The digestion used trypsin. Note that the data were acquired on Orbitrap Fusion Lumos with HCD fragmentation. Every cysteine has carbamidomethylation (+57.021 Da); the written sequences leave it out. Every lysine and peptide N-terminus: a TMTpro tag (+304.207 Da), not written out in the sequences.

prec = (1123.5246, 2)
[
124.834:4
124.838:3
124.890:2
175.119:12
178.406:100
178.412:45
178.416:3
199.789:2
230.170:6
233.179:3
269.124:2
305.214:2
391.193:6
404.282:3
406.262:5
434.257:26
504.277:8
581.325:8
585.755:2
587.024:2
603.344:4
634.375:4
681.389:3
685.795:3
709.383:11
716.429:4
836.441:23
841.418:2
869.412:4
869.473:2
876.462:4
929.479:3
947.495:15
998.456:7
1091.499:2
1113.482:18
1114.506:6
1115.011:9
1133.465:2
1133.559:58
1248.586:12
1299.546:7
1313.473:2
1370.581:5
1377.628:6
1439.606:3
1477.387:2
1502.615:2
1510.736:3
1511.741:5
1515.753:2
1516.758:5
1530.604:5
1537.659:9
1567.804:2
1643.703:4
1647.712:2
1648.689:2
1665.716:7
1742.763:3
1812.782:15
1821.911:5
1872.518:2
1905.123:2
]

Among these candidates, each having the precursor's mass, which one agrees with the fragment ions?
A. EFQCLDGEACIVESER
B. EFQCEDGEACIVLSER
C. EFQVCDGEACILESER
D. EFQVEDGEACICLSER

The peptide is EFQCEDGEACIVLSER (B). b and y ion matches: 10 for A, 24 for B, 8 for C and 10 for D.

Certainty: 0.99
Annotated peaks:
y1	175.119
whole tag	305.214
y3	391.193
a1	406.262
b1	434.257
y4	504.277
b2	581.325
y5	603.344
a3	681.389
b3	709.383
y6	716.429
a4	841.418
b4	869.412
y7	876.462
y8-H2O	929.479
y8	947.495
b5	998.456
b6	1113.482
p-H2O++	1114.506
p-NH3++	1115.011
y10	1133.559
y11	1248.586
b8	1299.546
b9	1370.581
y12	1377.628
a10	1502.615
b10	1530.604
y13	1537.659
b11	1643.703
y14-H2O	1647.712
y14-NH3	1648.689
y14	1665.716
b12	1742.763
y15	1812.782